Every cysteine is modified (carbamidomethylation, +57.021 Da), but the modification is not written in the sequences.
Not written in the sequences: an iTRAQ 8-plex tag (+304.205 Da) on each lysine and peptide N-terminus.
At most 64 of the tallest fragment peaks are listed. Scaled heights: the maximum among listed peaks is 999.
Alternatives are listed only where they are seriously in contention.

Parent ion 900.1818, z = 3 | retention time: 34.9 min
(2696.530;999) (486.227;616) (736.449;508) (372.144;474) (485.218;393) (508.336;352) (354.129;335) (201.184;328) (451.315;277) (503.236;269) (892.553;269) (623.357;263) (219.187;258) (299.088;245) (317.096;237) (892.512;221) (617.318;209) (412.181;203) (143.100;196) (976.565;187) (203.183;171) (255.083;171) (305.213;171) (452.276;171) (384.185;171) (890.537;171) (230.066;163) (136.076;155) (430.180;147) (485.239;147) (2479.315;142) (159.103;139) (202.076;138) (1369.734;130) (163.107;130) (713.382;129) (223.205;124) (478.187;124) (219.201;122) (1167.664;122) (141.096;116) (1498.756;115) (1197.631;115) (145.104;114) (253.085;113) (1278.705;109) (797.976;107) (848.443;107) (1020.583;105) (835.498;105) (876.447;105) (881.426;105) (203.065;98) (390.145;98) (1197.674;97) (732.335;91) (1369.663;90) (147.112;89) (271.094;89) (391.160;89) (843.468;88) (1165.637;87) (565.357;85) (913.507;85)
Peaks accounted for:
  451.315 y1
  976.565 y6
  797.976 y9++
  452.276 b1
  713.382 b3
  876.447 b4
  136.076 Imm-Y
Peptide call: FNFYLDVSKPEEGLK
Conf.: fairly high
Calculated monoisotopic mass: 2697.5146 Da; Precursor error: +3.3 ppm; Intensity explained: 9%; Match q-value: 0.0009

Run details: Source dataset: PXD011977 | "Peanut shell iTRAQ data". Biological source: Arachis hypogaea. Conditions of this sample: run type: fraction series; material: shell; extract: high-pH reversed-phase peptide fraction; itraq channels: mixed treatment conditions. Enzyme used for proteolysis: trypsin. Acquisition was done on TripleTOF 5600.